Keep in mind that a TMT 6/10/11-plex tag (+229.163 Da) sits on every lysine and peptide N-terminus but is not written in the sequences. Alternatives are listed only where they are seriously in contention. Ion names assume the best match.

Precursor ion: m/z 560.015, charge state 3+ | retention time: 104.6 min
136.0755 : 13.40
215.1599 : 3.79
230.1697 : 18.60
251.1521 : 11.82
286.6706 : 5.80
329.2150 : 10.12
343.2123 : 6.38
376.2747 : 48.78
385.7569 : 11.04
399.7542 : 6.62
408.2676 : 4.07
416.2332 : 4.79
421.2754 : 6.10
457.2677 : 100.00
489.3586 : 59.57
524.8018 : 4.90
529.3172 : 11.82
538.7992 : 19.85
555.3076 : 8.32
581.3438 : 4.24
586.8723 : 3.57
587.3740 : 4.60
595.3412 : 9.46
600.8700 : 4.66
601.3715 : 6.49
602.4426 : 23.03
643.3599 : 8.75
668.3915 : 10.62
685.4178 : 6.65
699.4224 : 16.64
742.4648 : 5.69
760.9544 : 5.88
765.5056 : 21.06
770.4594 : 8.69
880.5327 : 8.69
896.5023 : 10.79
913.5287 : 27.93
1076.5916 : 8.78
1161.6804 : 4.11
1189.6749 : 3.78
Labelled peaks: 376.27: y1, 489.36: y2, 602.44: y3, 765.51: y4, 880.53: y5, 251.15: b2^2+, 286.67: b3^2+, 685.42: b4, 343.21: b4^2+, 399.75: b5^2+, 913.53: b6, 457.27: b6^2+, 1076.59: b7, 538.80: b7^2+, 1189.67: b8, 595.34: b8^2+, 555.31: b3-NH3, 668.39: b4-NH3, 896.50: b6-NH3, 1161.68: a8, 136.08: Y immonium, 230.17: tag ion
Putative IDs:
- RDALLDYLIK [very strong]
Modified residues: only the fixed ones
Chemical formula: C72[13C]8H134N16[15N]2O20
Monoisotopic mass: 1677.0231 Da
Share of listed intensity explained: 78%
Bond coverage: 8 of 9
From protein: Innexin inx1 (ogre, P27716)
Species: Drosophila melanogaster
Residues the ladder does not order: R1-D2

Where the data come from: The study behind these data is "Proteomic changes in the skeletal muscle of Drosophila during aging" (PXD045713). The analysed material came from Drosophila melanogaster. The study asks how the skeletal muscle proteome of Drosophila changes with age, as part of work on the ubiquitin-conjugating enzyme UBE2D/eff in proteostasis. Thoraces from young (1-week) and old (8-week) male w1118 flies (5 biological replicates each) were TMT-labelled, pooled and fractionated, so every run holds all samples. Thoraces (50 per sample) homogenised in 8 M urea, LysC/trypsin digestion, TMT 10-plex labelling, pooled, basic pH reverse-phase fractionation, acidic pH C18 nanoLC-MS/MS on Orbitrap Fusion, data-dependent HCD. Conditions of this sample: run type: fraction series; strain: w1118; material: thorax (skeletal muscle), male; mixed conditions: age 1 week and 8 weeks; fraction: 3. Protease for the digest: trypsin. Fragment spectra were generated by HCD and measured on Orbitrap Fusion.